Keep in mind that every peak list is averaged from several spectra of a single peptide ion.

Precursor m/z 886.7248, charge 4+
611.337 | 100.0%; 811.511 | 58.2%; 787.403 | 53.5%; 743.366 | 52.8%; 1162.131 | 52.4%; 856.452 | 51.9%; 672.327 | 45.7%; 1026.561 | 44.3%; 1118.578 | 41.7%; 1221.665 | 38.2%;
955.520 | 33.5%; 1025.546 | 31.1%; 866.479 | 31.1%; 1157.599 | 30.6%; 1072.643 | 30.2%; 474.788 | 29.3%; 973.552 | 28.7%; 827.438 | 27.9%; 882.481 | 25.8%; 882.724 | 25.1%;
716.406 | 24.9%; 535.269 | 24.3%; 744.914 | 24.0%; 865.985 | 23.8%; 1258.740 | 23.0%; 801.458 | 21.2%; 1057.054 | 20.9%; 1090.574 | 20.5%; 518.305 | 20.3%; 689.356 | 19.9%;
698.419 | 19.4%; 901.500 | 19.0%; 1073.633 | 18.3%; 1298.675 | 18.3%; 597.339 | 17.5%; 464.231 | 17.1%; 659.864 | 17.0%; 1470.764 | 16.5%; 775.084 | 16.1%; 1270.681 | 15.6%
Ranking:
  RVIESLIHSGEPLGLEAGSKAELMAVLAHAGMTR (secure)
Mods: none; Monoisotopic mass: 3542.8701 Da; Taxon: Escherichia coli
Interpreted peaks:
611.337 | 100.0% <b11^2+>; 811.511 | 58.2% <b7>; 787.403 | 53.5% <?>; 743.366 | 52.8% <y7>; 1162.131 | 52.4% <y23^2+>; 856.452 | 51.9% <y8>; 672.327 | 45.7% <y6>; 1026.561 | 44.3% <y10>; 1118.578 | 41.7% <?>; 1221.665 | 38.2% <b11>;
955.520 | 33.5% <y9>; 1025.546 | 31.1% <?>; 866.479 | 31.1% <b16^2+ iso1>; 1157.599 | 30.6% <y11>; 1072.643 | 30.2% <?>; 474.788 | 29.3% <b8^2+>; 973.552 | 28.7% <?>; 827.438 | 27.9% <?>; 882.481 | 25.8% <precursor-NH3^4+>; 882.724 | 25.1% <precursor-NH3^4+ iso1>;
716.406 | 24.9% <b13^2+>; 535.269 | 24.3% <y5>; 744.914 | 24.0% <b14^2+>; 865.985 | 23.8% <b16^2+>; 1258.740 | 23.0% <?>; 801.458 | 21.2% <b15^2+>; 1057.054 | 20.9% <y21^2+>; 1090.574 | 20.5% <?>; 518.305 | 20.3% <b9^2+>; 689.356 | 19.9% <?>;
698.419 | 19.4% <b6>; 901.500 | 19.0% <b17^2+>; 1073.633 | 18.3% <?>; 1298.675 | 18.3% <y26^2+>; 597.339 | 17.5% <?>; 464.231 | 17.1% <y4>; 659.864 | 17.0% <b12^2+>; 1470.764 | 16.5% <y14>; 775.084 | 16.1% <y23^3+>; 1270.681 | 15.6% <y12>

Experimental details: The sample originates from Escherichia coli. Precursors were fragmented using HCD.